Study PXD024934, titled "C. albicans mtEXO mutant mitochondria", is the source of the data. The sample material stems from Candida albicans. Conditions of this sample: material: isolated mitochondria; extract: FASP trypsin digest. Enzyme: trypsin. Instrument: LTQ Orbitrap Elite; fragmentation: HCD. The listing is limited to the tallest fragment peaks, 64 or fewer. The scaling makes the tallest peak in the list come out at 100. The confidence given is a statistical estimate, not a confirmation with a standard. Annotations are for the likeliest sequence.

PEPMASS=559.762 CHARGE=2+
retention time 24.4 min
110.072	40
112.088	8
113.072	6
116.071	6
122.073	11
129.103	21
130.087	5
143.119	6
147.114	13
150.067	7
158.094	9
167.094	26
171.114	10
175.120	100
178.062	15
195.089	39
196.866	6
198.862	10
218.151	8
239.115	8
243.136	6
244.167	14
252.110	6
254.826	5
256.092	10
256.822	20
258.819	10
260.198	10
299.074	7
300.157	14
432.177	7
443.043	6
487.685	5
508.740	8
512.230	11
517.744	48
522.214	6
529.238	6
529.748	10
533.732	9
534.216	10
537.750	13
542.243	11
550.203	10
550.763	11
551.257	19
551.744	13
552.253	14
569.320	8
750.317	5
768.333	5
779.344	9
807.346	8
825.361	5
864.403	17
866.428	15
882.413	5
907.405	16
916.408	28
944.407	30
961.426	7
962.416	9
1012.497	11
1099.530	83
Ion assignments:
175.12,y1
569.32,y5
195.09,b2
252.11,b3
550.20,b5
807.35,b8
944.41,b9
158.09,y1-NH3
907.41,y8-NH3
167.09,a2
522.21,a5
916.41,a9
550.76,precursor-H2O^2+
110.07,imm(H)
112.09,imm(R-NH3)
Likeliest peptide: GHGFEGVTHR with a sodium ion in place of a proton (+21.982 Da); the site is not settled
Probability: 0.90
Precursor neutral mass: 1117.509 Da